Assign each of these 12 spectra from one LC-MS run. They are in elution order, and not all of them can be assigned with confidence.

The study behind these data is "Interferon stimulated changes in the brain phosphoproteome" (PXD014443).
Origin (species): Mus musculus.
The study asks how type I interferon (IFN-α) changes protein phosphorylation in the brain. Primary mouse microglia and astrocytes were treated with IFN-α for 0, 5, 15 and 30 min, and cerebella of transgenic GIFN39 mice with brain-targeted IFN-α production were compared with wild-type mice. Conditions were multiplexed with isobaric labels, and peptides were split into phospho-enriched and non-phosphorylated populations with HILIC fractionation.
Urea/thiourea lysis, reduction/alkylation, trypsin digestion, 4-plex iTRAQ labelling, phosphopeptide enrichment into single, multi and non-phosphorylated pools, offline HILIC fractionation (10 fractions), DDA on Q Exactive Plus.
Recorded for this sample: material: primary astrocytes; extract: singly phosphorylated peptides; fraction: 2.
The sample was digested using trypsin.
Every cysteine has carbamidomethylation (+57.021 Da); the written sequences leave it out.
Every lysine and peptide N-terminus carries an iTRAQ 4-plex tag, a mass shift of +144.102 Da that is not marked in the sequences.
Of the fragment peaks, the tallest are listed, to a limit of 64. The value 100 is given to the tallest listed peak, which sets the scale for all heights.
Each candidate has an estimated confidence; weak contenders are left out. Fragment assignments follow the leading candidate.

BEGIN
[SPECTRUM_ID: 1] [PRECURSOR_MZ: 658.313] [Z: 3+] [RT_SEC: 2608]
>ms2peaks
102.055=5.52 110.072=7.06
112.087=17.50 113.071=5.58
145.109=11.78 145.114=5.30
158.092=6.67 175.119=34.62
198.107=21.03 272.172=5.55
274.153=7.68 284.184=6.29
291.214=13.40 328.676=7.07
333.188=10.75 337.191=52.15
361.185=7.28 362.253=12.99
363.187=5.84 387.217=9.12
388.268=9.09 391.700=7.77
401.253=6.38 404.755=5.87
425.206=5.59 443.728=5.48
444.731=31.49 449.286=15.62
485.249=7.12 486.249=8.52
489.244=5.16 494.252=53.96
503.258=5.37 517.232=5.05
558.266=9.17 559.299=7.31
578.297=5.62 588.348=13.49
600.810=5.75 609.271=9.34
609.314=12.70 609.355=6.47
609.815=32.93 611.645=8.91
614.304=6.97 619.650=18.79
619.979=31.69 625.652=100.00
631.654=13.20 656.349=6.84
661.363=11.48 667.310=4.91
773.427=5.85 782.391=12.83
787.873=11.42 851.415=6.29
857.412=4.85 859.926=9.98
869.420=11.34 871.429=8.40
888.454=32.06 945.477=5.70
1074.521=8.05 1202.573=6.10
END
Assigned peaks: 625.652 = precursor-H3PO4^3, 494.252 = y_10-H3PO4^2, 337.191 = y_6^2, 175.119 = y_1, 888.454 = b_6, 444.731 = b_6^2, 112.087 = R-NH3 immonium, 145.109 = cleaved tag, 787.873 = y_15-H3PO4^2, 333.188 = y_3, 387.217 = b_5^2, 486.249 = b_7-H2O^2, 871.429 = b_6-NH3, 559.299 = y_5-NH3, 328.676 = y_6-NH3^2, 656.349 = y_6-NH3, 158.092 = y_1-NH3, 1202.573 = b_10-H3PO4, 773.427 = b_5, 272.172 = b_3^2, 102.055 = E immonium, 443.728 = y_9-H3PO4^2
Likeliest peptide: RLETEDTSGS[Phospho]PSRASR
Estimated confidence: 0.80
Other contenders: RLETEDTS[Phospho]GSPSRASR (prob. 0.15); RLETEDT[Phospho]SGSPSRASR (prob. 0.05)
The site of the modification is ambiguous.
Source protein: Lamin-B2 (Lmnb2, P21619)

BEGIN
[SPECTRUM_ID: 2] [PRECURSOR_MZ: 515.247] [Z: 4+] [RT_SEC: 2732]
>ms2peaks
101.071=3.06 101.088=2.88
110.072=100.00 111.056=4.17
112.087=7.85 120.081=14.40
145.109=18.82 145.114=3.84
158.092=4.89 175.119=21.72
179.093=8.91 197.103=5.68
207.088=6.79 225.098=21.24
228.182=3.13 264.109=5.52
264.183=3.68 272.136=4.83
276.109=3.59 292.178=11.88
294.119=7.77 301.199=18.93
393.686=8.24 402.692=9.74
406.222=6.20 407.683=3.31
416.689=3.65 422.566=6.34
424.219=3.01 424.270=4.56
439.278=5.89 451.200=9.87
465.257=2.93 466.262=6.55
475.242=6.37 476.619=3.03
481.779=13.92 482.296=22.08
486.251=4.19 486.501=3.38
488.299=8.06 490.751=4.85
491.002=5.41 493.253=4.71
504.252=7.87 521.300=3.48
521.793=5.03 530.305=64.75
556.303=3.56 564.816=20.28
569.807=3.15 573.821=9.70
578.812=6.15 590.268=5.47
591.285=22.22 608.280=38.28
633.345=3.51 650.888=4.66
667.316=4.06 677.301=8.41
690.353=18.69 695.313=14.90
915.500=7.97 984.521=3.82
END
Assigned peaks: 110.072 = H immonium, 530.305 = y_8^2, 608.280 = b_4, 591.285 = y_5, 175.119 = y_1, 225.098 = int SH, 564.816 = y_9-H3PO4^2, 145.109 = cleaved tag, 690.353 = y_6, 695.313 = b_5, 120.081 = F immonium, 481.779 = y_7^2, 292.178 = b_1, 451.200 = b_7-H3PO4^2, 677.301 = b_5-H2O, 504.252 = y_4, 112.087 = R-NH3 immonium, 207.088 = int SH-H2O, 475.242 = b_3-H2O, 406.222 = b_2, 197.103 = int SH-CO, 590.268 = b_4-H2O, 491.002 = precursor-H3PO4^4+i, 521.793 = y_8-NH3^2, 158.092 = y_1-NH3, 490.751 = precursor-H3PO4^4, 272.136 = y_2-NH3, 493.253 = b_3, 667.316 = a_5, 264.183 = a_1, 416.689 = b_6^2, 633.345 = y_10-H3PO4^2, 521.300 = y_8-H2O^2, 407.683 = b_6-H2O^2, 101.071 = Q immonium, 465.257 = a_3
Likeliest peptide: FNSDSHS[Phospho]PKVSSQNR
Estimated confidence: 0.99
Other contenders: none found
Chemical formula: C77[13C]6H133N26[15N]2O31P
Bond coverage: 12 of 14
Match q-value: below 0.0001
Source protein: Rho GTPase-activating protein 12 (Arhgap12, Q8C0D4)
Order taken from the database: S12-N14

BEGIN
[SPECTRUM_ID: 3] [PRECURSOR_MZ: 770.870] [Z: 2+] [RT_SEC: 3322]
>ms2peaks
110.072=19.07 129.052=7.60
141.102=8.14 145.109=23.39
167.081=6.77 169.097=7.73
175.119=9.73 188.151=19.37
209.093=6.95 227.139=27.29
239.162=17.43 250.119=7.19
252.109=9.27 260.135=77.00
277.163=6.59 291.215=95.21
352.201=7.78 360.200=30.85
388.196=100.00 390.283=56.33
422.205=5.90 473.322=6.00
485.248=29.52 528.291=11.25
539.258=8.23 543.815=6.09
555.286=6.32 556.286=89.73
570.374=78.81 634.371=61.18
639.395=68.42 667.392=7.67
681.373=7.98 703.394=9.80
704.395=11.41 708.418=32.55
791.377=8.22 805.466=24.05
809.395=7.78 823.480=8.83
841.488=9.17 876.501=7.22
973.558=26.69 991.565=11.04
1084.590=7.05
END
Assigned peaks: 388.196 = b_2, 291.215 = y_1, 556.286 = b_4, 570.374 = y_4-CH4SO, 260.135 = b_1, 634.371 = y_4, 390.283 = y_2, 360.200 = a_2, 485.248 = b_3, 145.109 = cleaved tag, 528.291 = y_9-H3PO4^2, 703.394 = y_5-H3PO4, 539.258 = b_4-NH3, 141.102 = int PA-CO, 352.201 = y_5-H3PO4^2, 809.395 = b_7-H3PO4, 169.097 = int PA, 473.322 = y_3-CH4SO
Likeliest peptide: DQPAPSS[Phospho]PM[Oxidation]VK
Estimated confidence: 0.95
Other contenders: none found
Chemical formula: C57[13C]6H106N15[15N]2O23PS
Bond coverage: 7 of 10
Source protein: Chromosome transmission fidelity protein 18 homolog (Chtf18, Q8BIW9)
Order taken from the database: P5-S7, P8-M9

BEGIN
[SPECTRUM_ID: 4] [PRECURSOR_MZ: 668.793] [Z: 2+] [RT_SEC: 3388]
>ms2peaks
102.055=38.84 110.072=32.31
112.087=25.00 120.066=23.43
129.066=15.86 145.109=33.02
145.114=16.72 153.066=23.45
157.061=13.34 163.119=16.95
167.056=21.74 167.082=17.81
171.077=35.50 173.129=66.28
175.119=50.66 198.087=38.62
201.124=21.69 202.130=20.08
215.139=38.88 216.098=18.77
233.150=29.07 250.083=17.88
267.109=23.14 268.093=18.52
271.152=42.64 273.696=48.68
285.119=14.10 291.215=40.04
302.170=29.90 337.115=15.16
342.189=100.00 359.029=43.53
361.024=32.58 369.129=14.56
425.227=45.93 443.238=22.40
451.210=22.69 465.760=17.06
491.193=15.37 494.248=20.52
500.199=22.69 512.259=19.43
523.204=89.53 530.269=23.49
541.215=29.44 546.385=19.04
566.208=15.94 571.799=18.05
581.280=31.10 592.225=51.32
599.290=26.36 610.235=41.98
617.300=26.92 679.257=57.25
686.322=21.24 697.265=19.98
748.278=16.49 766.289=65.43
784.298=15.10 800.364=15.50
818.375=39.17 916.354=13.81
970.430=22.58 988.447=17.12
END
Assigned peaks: 342.189 = b_3-H3PO4, 523.204 = b_4-H2O, 271.152 = b_2-H3PO4, 610.235 = b_5-H2O, 818.375 = b_8-H3PO4, 215.139 = y_2-H2O, 102.055 = y_1-H2O, 145.109 = cleaved tag, 302.170 = y_3-H2O, 541.215 = b_4, 233.150 = y_2, 617.300 = b_6-H3PO4, 530.269 = b_5-H3PO4, 120.066 = y_1, 443.238 = b_4-H3PO4, 202.130 = b_1, 697.265 = b_6-H2O, 784.298 = b_7-H2O, 369.129 = b_2, 916.354 = b_8
Likeliest peptide: GS[Phospho]ATSSSNTSLT
Estimated confidence: 0.99
Other contenders: none found
Chemical formula: C46[13C]3H86N14[15N]O26P
Bond coverage: 6 of 11
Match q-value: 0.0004
Source protein: Fibronectin type III and SPRY domain-containing protein 1 (Fsd1, Q7TPM6)
Order taken from the database: A3-T4, S5-N8, T9-S10

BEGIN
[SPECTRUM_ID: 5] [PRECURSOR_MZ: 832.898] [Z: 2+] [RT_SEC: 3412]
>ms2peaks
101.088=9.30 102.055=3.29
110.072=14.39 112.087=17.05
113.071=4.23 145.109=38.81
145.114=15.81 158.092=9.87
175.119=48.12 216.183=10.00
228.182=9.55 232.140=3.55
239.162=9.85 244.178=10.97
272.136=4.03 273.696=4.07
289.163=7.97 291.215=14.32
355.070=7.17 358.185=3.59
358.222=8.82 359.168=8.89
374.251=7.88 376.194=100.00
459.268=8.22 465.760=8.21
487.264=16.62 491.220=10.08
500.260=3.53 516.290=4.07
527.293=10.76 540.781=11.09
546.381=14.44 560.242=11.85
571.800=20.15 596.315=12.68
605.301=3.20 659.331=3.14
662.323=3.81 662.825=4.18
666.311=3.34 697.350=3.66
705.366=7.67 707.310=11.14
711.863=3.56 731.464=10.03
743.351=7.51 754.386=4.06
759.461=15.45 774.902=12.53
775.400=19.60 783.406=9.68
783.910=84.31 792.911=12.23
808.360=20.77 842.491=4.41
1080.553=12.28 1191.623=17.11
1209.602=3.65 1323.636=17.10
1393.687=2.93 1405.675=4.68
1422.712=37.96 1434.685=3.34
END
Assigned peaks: 376.194 = y_3, 783.910 = precursor-H3PO4^2, 175.119 = y_1, 145.109 = cleaved tag, 808.360 = y_7-H3PO4, 1191.623 = b_8-H3PO4, 1323.636 = y_10-H3PO4, 112.087 = R-NH3 immonium, 487.264 = b_3, 759.461 = b_4, 596.315 = b_8-H3PO4^2, 1080.553 = y_8-H3PO4, 560.242 = y_5-H3PO4, 707.310 = y_6-H3PO4, 540.781 = y_8-H3PO4^2, 244.178 = b_1, 491.220 = y_4, 731.464 = a_4, 216.183 = a_1, 158.092 = y_1-NH3, 359.168 = y_3-NH3, 358.222 = b_2, 459.268 = a_3, 289.163 = y_2, 374.251 = int KT, 842.491 = b_5-H2O, 662.825 = y_10-H3PO4^2+i, 516.290 = int NEK, 272.136 = y_2-NH3, 662.323 = y_10-H3PO4^2, 1209.602 = y_9-H3PO4, 358.185 = y_3-H2O, 102.055 = E immonium, 605.301 = y_9-H3PO4^2
Likeliest peptide: VNEKTFS[Phospho]DSNR
Estimated confidence: 0.98
Other contenders: none found
Chemical formula: C61[13C]6H110N19[15N]2O26P
Bond coverage: 8 of 10
Source protein: Tyrosine-protein phosphatase non-receptor type 13 (Ptpn13, Q64512)
Order taken from the database: T5-S7

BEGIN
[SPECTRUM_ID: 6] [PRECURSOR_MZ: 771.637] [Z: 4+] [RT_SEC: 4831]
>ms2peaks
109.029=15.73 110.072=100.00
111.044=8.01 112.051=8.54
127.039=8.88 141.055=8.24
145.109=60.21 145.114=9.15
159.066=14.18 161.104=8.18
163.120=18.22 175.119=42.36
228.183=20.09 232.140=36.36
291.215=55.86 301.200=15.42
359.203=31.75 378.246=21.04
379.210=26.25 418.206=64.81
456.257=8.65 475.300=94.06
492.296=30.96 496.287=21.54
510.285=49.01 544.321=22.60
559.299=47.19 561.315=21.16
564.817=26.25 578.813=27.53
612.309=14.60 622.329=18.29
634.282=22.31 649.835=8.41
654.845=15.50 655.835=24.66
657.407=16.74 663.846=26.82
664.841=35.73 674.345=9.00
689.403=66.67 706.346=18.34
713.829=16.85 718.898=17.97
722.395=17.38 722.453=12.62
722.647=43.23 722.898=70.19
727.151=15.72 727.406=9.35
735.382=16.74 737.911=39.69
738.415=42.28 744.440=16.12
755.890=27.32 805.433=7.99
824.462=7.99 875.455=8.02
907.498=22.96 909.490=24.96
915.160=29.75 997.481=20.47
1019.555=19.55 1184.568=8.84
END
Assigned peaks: 110.072 = H immonium, 475.300 = y_3, 689.403 = y_10-H3PO4^2, 418.206 = b_3, 145.109 = cleaved tag, 291.215 = y_1, 510.285 = b_7^2, 232.140 = b_1, 578.813 = b_8^2, 755.890 = b_12-H3PO4^2, 663.846 = b_10-H3PO4^2, 907.498 = y_7-H3PO4, 544.321 = y_4-H3PO4, 634.282 = b_5, 378.246 = y_2, 1019.555 = b_7, 622.329 = b_9^2, 657.407 = y_5-H3PO4, 744.440 = y_6-H3PO4
Likeliest peptide: SADSELKHST[Phospho]PSPTKYSLS[Phospho]PSK
Estimated confidence: 0.60
Other contenders: SADSELKHSTPS[Phospho]PTKYSLS[Phospho]PSK (prob. 0.40)
The site of the modification is ambiguous.
Source protein: E3 SUMO-protein ligase RanBP2 (Ranbp2, Q9ERU9)

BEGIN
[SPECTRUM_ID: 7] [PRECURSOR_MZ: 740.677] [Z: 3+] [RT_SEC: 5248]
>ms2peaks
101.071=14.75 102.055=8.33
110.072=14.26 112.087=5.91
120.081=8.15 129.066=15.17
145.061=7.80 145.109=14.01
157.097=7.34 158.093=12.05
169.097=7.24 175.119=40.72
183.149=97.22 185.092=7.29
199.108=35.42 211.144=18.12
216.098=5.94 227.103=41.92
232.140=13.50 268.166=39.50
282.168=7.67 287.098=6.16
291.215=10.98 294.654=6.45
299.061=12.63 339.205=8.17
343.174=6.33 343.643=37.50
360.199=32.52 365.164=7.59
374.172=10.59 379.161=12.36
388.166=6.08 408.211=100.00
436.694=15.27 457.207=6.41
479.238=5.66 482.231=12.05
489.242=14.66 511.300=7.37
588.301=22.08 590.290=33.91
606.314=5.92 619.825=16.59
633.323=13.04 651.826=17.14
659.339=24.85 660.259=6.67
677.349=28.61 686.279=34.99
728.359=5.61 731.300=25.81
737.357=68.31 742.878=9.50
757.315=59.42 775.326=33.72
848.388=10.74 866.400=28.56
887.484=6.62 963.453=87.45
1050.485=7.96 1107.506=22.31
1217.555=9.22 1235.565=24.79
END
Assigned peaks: 408.211 = b_3-H3PO4, 183.149 = int PI-CO, 963.453 = y_8, 737.357 = y_6, 757.315 = b_6-H2O, 227.103 = int PE, 175.119 = y_1, 268.166 = int PIG, 343.643 = b_5-H2O^2, 199.108 = int PT, 686.279 = b_5-H2O, 590.290 = y_5, 775.326 = b_6, 360.199 = y_3, 677.349 = b_6-H3PO4, 866.400 = y_7, 1235.565 = y_12, 1107.506 = y_10, 211.144 = int PI, 436.694 = b_7^2, 129.066 = int GA, 101.071 = Q immonium, 489.242 = y_4, 110.072 = H immonium, 145.109 = cleaved tag, 232.140 = y_2, 379.161 = b_6-H2O^2, 158.093 = y_1-NH3, 482.231 = y_8^2, 848.388 = y_7-H2O, 374.172 = int PEF, 1217.555 = y_12-H2O, 102.055 = E immonium, 339.205 = int APIG, 120.081 = F immonium, 1050.485 = y_9, 145.061 = int GS, 282.168 = b_1, 157.097 = int SP-CO, 185.092 = int SP, 169.097 = int AP, 887.484 = b_8-H3PO4, 343.174 = y_3-NH3, 388.166 = b_6^2, 216.098 = int AGS, 606.314 = b_5-H3PO4, 112.087 = R-NH3 immonium
Likeliest peptide: HGS[Phospho]PTAPIGAGSPEFTEQGR
Estimated confidence: 0.99
Other contenders: none found
Chemical formula: C89[13C]3H143N27[15N]O34P
Bond coverage: 14 of 19
Source protein: Pleckstrin homology domain-containing family A member 7 (Plekha7, Q3UIL6)
Order taken from the database: G2-A6, G9-A10

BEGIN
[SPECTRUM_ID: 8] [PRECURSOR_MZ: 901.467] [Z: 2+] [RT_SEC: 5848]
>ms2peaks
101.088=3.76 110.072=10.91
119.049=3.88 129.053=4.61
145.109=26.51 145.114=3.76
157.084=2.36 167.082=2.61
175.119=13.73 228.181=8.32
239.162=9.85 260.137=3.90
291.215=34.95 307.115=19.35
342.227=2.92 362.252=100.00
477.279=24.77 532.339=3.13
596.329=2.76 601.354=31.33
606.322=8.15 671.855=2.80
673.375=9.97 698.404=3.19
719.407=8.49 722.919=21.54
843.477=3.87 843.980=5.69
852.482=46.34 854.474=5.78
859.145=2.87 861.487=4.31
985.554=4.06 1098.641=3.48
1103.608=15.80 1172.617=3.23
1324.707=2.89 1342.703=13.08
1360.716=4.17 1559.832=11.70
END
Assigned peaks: 362.252 = y_2, 852.482 = precursor-H3PO4^2, 291.215 = y_1, 601.354 = b_3-H3PO4, 145.109 = cleaved tag, 477.279 = y_3, 722.919 = y_11-H3PO4^2, 1103.608 = y_9, 1342.703 = b_10-H3PO4, 719.407 = y_5, 606.322 = y_4, 985.554 = b_7-H3PO4, 260.137 = b_1, 1098.641 = b_8-H3PO4, 698.404 = b_4-H3PO4, 532.339 = b_2, 671.855 = b_10-H3PO4^2
Likeliest peptide: DKS[Phospho]PSSLLEDAK
Estimated confidence: 0.99
Other contenders: none found
Chemical formula: C66[13C]9H129N17[15N]3O28P
Bond coverage: 8 of 11
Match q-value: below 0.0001
Source protein: Tyrosine-protein kinase ABL2 (Abl2, Q4JIM5)
Order taken from the database: P4-L7

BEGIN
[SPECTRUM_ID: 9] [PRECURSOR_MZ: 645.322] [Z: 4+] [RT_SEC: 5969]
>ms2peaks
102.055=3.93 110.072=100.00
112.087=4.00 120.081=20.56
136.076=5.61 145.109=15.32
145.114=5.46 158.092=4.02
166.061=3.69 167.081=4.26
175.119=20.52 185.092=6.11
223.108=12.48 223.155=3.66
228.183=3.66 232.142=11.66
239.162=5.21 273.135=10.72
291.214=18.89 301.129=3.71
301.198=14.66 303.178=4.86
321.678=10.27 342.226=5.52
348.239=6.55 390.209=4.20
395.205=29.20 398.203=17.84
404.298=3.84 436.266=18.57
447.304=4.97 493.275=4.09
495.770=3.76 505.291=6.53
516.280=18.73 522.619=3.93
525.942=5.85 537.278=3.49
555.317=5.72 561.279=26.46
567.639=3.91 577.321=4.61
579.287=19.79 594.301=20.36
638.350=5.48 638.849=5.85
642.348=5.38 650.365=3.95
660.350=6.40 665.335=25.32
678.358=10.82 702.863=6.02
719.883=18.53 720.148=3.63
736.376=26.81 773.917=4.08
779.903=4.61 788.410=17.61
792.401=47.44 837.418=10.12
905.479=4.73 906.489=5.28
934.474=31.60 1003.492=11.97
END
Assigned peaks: 110.072 = H immonium, 792.401 = b_6, 934.474 = y_9, 395.205 = b_2, 736.376 = y_7, 561.279 = b_4-H2O, 665.335 = y_6, 120.081 = F immonium, 175.119 = y_1, 594.301 = y_5, 579.287 = b_4, 436.266 = int YK, 719.883 = y_12-H3PO4^2, 398.203 = int PSVN, 788.410 = y_13-H3PO4^2, 145.109 = cleaved tag, 1003.492 = y_10-H3PO4, 232.142 = b_1, 678.358 = b_5, 273.135 = int HY-CO, 837.418 = y_8, 660.350 = b_5-H2O, 185.092 = int PS, 638.849 = y_11-H3PO4^2+i, 136.076 = Y immonium, 638.350 = y_11-H3PO4^2, 906.489 = b_7+i, 303.178 = y_2, 905.479 = b_7, 167.081 = int PS-H2O, 390.209 = y_3, 493.275 = b_10^3, 773.917 = b_11-H3PO4^2, 158.092 = y_1-NH3, 112.087 = R-NH3 immonium, 650.365 = a_5, 301.129 = int HY, 537.278 = y_4
Likeliest peptide: SYPSVNIHYKS[Phospho]PTAAGFSQR
Estimated confidence: 0.99
Other contenders: none found
Chemical formula: C107[13C]6H173N30[15N]2O35P
Bond coverage: 16 of 19
Source protein: C-Jun-amino-terminal kinase-interacting protein 3 (Mapk8ip3, Q9ESN9)
Order taken from the database: P3-S4, H8-K10

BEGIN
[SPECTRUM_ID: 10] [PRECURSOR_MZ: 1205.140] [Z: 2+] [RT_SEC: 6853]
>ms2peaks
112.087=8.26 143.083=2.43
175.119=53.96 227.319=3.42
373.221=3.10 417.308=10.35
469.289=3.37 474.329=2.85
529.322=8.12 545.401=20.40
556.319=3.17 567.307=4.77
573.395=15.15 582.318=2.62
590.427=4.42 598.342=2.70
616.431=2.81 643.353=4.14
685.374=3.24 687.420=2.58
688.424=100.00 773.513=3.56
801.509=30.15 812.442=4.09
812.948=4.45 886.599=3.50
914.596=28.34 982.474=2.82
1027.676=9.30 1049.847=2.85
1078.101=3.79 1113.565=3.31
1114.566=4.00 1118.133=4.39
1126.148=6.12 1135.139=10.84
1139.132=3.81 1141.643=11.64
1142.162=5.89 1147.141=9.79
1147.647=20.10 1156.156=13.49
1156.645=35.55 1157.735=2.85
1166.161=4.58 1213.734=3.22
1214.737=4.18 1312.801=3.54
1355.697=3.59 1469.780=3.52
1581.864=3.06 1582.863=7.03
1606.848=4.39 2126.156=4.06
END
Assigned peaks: 688.424 = b_4, 175.119 = y_1, 801.509 = b_5, 914.596 = b_6, 545.401 = a_3, 573.395 = b_3, 1156.156 = precursor-H3PO4^2, 417.308 = b_1, 1027.676 = b_7, 112.087 = R-NH3 immonium, 529.322 = y_4, 812.948 = y_15-H3PO4^2+i, 1214.737 = b_9+i, 812.442 = y_15-H3PO4^2, 773.513 = a_5, 1312.801 = b_10, 886.599 = a_6, 685.374 = y_6-H3PO4, 1213.734 = b_9, 474.329 = b_2, 598.342 = y_5-H3PO4
Likeliest peptide: KGVDLLLEGVQGESS[Phospho]PTRR
Estimated confidence: 0.90
Other contenders: KGVDLLLEGVQGES[Phospho]SPTRR (prob. 0.05)
The site of the modification is ambiguous.
Chemical formula: C94[13C]6H174N29[15N]2O35P
Bond coverage: 11 of 18
Source protein: Ribosomal protein S6 kinase delta-1 (Rps6kc1, Q8BLK9)
Order taken from the database: E8-G9, Q11-S15, P16-R18

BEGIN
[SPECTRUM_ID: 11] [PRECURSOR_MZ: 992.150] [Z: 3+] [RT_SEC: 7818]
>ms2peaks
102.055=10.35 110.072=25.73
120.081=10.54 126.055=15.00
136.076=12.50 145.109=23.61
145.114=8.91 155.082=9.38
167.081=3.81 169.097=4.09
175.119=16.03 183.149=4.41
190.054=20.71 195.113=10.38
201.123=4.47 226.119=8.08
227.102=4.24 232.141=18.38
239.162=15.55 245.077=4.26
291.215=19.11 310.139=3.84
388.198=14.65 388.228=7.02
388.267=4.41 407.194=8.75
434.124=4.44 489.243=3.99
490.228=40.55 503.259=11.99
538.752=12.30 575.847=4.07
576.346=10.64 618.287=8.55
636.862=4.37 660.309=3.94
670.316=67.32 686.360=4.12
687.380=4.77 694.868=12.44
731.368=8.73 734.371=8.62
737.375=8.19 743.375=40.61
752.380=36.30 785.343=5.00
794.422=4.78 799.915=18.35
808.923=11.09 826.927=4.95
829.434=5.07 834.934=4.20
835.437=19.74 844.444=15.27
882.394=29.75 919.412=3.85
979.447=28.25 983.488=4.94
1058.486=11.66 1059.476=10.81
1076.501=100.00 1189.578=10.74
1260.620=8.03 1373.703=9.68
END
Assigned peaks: 1076.501 = y_10, 670.316 = y_6, 490.228 = y_9^2, 752.380 = b_12-H3PO4^2, 882.394 = y_8, 979.447 = y_9, 145.109 = cleaved tag, 232.141 = b_1, 175.119 = y_1, 844.444 = b_14-H3PO4^2, 388.198 = b_3-H3PO4, 136.076 = Y immonium, 694.868 = b_11-H3PO4^2, 538.752 = y_10^2, 503.259 = int DKD, 1058.486 = y_10-H2O, 808.923 = b_13-H3PO4^2, 1059.476 = y_10-NH3, 1189.578 = y_11, 195.113 = int PP, 1373.703 = y_13, 407.194 = int PPPD, 618.287 = int DKDD, 1260.620 = y_12, 388.228 = int DK, 785.343 = y_7, 489.243 = b_4-H3PO4, 660.309 = b_6-H3PO4, 310.139 = int PPD
Likeliest peptide: SSS[Phospho]TGNLLDKDDLALPPPDYGTSSR
Estimated confidence: 0.50
Other contenders: SS[Phospho]STGNLLDKDDLALPPPDYGTSSR (prob. 0.25); SSST[Phospho]GNLLDKDDLALPPPDYGTSSR (prob. 0.15); S[Phospho]SSTGNLLDKDDLALPPPDYGTSSR (prob. 0.05)
The site of the modification is ambiguous.
Source protein: BAR/IMD domain-containing adapter protein 2 (Baiap2, Q8BKX1)

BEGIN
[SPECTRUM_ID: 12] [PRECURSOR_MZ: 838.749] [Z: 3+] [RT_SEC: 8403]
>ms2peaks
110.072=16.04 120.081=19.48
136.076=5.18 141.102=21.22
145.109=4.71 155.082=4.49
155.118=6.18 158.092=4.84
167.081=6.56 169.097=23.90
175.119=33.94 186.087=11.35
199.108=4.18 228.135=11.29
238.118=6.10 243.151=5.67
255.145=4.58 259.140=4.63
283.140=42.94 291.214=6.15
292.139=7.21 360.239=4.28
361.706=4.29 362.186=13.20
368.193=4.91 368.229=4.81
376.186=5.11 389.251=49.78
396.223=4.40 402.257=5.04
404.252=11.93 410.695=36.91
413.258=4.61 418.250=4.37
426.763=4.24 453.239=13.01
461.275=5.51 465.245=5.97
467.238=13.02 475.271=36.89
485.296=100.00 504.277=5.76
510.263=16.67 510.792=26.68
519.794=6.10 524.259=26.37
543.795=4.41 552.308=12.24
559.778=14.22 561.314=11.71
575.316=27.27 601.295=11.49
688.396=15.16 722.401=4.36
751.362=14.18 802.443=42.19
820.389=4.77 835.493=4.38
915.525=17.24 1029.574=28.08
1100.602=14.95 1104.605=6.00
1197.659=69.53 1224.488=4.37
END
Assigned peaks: 485.296 = b_3-H3PO4, 1197.659 = y_11, 389.251 = y_3, 283.140 = int PAN, 802.443 = y_7, 410.695 = b_6-H3PO4^2, 175.119 = y_1, 1029.574 = y_9, 575.316 = y_5, 524.259 = b_8-H3PO4^2, 169.097 = int PA, 141.102 = int PA-CO, 915.525 = y_8, 688.396 = y_6, 1100.602 = y_10, 559.778 = b_9-H3PO4^2, 751.362 = b_5, 467.238 = b_7-H3PO4^2, 186.087 = int NA, 228.135 = int IN, 292.139 = b_3^2, 504.277 = y_4, 243.151 = b_3-H3PO4^2, 376.186 = b_5^2, 402.257 = b_2, 158.092 = y_1-NH3, 820.389 = b_6-H3PO4, 145.109 = cleaved tag, 259.140 = y_2-NH3, 396.223 = int PANI, 199.108 = int TP
Likeliest peptide: TRT[Phospho]PAS[Phospho]INATPANINLADLTR
Estimated confidence: 0.95
Other contenders: none found
Chemical formula: C97[13C]3H174N31[15N]O39P2
Bond coverage: 13 of 20
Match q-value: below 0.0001
Order taken from the database: T1-R2, P4-A5, S6-T10, L19-T20